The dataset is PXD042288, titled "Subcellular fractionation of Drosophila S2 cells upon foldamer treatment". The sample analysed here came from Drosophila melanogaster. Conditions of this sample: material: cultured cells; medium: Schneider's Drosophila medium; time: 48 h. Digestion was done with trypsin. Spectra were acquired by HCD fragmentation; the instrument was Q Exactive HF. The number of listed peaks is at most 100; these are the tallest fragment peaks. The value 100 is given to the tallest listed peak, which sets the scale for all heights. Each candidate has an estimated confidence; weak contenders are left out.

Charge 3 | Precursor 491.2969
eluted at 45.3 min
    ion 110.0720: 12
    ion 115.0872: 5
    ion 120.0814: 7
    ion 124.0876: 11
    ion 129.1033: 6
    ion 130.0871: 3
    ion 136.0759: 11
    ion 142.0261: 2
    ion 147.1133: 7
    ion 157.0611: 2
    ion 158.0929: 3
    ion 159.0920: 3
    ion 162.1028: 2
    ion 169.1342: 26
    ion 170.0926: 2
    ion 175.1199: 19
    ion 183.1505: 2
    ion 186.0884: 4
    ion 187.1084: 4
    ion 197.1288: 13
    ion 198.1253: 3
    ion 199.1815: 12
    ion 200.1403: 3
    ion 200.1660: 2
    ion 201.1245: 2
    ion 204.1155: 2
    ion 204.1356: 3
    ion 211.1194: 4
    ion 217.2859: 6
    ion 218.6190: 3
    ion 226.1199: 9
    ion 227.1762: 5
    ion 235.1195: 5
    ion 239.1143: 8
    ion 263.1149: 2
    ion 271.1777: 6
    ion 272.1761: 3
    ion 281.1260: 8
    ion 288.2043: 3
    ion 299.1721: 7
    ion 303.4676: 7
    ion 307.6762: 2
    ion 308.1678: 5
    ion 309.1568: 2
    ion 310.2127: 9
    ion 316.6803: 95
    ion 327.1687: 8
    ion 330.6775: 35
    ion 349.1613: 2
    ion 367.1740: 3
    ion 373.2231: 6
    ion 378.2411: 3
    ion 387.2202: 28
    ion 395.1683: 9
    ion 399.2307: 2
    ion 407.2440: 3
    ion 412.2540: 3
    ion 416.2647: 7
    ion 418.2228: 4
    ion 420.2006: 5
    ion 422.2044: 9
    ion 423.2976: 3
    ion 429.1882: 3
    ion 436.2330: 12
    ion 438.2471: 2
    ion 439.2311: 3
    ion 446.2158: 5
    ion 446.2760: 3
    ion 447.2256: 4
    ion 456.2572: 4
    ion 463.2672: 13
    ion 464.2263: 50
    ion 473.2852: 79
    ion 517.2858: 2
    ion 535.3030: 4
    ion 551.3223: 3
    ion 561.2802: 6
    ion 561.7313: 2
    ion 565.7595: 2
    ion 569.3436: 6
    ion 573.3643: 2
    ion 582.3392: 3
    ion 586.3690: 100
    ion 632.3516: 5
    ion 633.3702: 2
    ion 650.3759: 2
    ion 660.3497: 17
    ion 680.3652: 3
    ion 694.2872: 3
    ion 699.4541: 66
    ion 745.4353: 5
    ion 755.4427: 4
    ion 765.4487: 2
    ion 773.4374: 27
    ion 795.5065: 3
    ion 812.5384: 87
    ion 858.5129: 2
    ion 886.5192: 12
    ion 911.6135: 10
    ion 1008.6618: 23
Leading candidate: PQTHPVLIIGQLR - high, 99%
Modified residues: none | Molecular formula: C67H114N20O17 | Monoisotopic mass: 1470.8671 Da | Error: +1.2 ppm | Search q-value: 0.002 | Taxon: Drosophila melanogaster | Termini: one end was not made by the enzyme
Peak assignments: 110.0720: imm. H, 158.0929: y1-NH3, 169.1342: internal-PV-CO, 175.1199: y1, 186.0884: internal-GQ, 197.1288: internal-PV, 198.1253: a2, 199.1815: internal-LI-CO, 211.1194: internal-TH-CO, 226.1199: b2, 227.1762: internal-LI, 235.1195: internal-HP, 239.1143: internal-TH, 271.1777: y2-NH3, 288.2043: y2, 299.1721: a3, 309.1568: b3-H2O, 310.2127: internal-PVL, 327.1687: b3, 330.6775: b6^2, 349.1613: internal-QTH-H2O, 367.1740: internal-QTH, 387.2202: b7^2, 416.2647: y3, 423.2976: internal-PVLI, 436.2330: a4, 446.2158: b4-H2O, 456.2572: y4-NH3, 464.2263: b4, 473.2852: y4, 561.2802: b5, 569.3436: y5-NH3, 573.3643: y10^2, 586.3690: y5, 632.3516: a6, 660.3497: b6, 699.4541: y6, 745.4353: a7, 773.4374: b7, 795.5065: y7-NH3, 812.5384: y7, 886.5192: b8, 911.6135: y8, 1008.6618: y9